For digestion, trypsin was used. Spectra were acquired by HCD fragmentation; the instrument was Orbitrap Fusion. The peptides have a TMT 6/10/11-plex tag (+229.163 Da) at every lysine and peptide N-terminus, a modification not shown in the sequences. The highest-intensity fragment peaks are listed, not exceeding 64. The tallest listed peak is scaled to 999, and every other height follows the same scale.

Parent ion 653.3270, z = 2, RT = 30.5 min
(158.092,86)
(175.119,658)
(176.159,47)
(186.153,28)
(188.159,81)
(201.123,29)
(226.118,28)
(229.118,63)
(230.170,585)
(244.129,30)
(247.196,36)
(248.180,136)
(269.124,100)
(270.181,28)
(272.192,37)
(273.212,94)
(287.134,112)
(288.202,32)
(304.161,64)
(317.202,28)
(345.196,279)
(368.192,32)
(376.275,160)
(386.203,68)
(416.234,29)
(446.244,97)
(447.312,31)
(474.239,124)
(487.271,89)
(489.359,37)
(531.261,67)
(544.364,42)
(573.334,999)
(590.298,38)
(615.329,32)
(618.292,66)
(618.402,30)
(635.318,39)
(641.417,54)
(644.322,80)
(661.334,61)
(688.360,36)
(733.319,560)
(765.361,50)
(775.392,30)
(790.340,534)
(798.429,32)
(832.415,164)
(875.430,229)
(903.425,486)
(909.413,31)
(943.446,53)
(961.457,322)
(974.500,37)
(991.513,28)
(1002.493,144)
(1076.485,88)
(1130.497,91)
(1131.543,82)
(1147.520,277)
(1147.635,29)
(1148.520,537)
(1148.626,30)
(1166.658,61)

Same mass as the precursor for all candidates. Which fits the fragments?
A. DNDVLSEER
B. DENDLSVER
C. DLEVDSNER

B; DENDLSVER.

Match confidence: highly likely
Interpreted peaks: 158.092: y1-NH3, 175.119: y1, 230.170: intact tag, 287.134: y2-NH3, 304.161: y2, 317.202: a1, 345.196: b1, 386.203: y3-NH3, 446.244: a2, 474.239: b2, 644.322: precursor-H2O++, 832.415: y7, 875.430: a6, 903.425: b6, 943.446: y8-H2O, 961.457: y8, 974.500: a7, 1002.493: b7, 1131.543: b8